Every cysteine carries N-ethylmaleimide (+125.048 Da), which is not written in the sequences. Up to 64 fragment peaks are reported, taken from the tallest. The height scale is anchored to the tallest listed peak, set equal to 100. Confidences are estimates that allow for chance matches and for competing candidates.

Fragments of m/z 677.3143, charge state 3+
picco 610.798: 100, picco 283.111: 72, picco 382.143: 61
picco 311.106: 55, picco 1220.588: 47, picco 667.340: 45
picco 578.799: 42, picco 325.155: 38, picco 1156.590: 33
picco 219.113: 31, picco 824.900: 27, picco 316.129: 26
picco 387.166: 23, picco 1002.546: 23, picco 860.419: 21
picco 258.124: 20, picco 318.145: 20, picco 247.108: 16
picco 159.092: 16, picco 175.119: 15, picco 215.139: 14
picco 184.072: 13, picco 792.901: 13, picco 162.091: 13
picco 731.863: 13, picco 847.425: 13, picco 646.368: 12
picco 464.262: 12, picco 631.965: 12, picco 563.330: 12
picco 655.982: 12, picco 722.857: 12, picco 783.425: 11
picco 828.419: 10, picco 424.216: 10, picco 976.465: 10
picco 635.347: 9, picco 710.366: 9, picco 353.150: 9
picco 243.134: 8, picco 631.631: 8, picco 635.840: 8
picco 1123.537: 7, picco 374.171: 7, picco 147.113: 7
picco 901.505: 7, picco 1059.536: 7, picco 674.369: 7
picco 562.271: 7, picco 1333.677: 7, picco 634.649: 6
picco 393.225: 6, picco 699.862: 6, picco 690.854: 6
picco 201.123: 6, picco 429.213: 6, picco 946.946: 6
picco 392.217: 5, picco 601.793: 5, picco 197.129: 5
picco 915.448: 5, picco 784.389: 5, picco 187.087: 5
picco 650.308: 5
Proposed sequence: M[+15.9949]YAWELPFEHM[+15.9949]VAFAR
Posterior probability: 99%
Calculated mass: 2028.9226 Da | Error: -0.8 ppm | Bonds covered: 13 of 15 | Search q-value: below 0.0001 | Observed mass: 2028.921 Da | Order taken from the database: M1-Y2, F14-A15
Matched peaks: 159.09 -> imm(W); 175.12 -> y1; 215.14 -> int(EL-CO); 219.11 -> int(AF); 243.13 -> int(EL); 247.11 -> b2-CH4SO; 258.12 -> int(AW); 283.11 -> a2; 311.11 -> b2; 316.13 -> int(WE); 318.15 -> b3-CH4SO; 374.17 -> int(PFE); 382.14 -> b3; 387.17 -> int(AWE); 392.22 -> y7-CH4SO^2; 393.23 -> y3; 424.22 -> y7^2; 429.21 -> int(WEL); 464.26 -> y4; 562.27 -> y9^2; 563.33 -> y5; 578.80 -> y10-CH4SO^2; 601.79 -> y10-H2O^2; 610.80 -> y10^2; 646.37 -> y6-CH4SO; 655.98 -> precursor-CH4SO^3; 667.34 -> y11^2; 699.86 -> y12-CH4SO^2; 710.37 -> y6; 722.86 -> y12-H2O^2; 731.86 -> y12^2; 783.43 -> y7-CH4SO; 792.90 -> y13-CH4SO^2; 824.90 -> y13^2; 828.42 -> y14-CH4SO^2; 847.43 -> y7; 860.42 -> y14^2; 976.47 -> y8; 1059.54 -> y9-CH4SO; 1123.54 -> y9; 1156.59 -> y10-CH4SO; 1220.59 -> y10; 1333.68 -> y11

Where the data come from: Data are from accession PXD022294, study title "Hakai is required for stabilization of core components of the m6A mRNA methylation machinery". Organism(s): Drosophila melanogaster. Experimental condition: strain: S2R+; material: cells; genotype: control knockdown (lacZ dsRNA). Proteins were subjected to digestion with trypsin. MS instrument: Q Exactive Plus | fragmentation: HCD.